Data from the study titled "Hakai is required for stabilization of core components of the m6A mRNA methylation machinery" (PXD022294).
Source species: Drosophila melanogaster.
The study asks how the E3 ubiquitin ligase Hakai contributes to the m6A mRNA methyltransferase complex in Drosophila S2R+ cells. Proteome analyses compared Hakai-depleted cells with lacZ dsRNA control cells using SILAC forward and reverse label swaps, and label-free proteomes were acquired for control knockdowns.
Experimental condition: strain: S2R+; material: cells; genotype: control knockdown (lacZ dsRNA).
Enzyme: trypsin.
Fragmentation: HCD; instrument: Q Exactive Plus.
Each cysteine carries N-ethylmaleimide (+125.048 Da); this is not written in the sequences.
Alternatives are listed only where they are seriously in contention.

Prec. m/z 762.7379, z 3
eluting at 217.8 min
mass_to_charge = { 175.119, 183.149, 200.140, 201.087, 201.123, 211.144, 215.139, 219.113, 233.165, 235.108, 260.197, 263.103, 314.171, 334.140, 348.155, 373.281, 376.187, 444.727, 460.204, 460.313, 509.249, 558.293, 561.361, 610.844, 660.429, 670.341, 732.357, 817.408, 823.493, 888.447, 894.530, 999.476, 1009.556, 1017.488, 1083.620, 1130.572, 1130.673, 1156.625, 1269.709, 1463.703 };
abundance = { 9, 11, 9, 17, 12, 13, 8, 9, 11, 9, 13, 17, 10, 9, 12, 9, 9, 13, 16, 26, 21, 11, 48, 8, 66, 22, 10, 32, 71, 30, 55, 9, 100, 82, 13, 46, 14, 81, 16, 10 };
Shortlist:
#1 SKDEPLFAELFDAYVTSLIK: high
PTMs: none | Precursor error: +3.8 ppm | Intensity explained: 93% | Taxon: Drosophila melanogaster | Order not fixed by the main ion series: S1-E4, P5-L6, I19-K20
Interpreted peaks:
183.15 PL-CO internal
201.09 AE internal
201.12 VT internal
211.14 PL internal
219.11 FA internal
235.11 AY internal
260.20 y2
263.10 FD internal
314.17 AEL internal
334.14 FDA internal
348.16 FAE internal
373.28 y3
376.19 LFD internal
444.73 b8^2+
460.20 b4
460.31 y4
509.25 b9^2+
558.29 PLFAE internal
561.36 y5
660.43 y6
670.34 b6
732.36 b13^2+
817.41 b7
823.49 y7
888.45 b8
894.53 y8
999.48 b9-H2O
1009.56 y9
1017.49 b9
1130.57 b10
1156.63 y10
1269.71 y11
1463.70 b13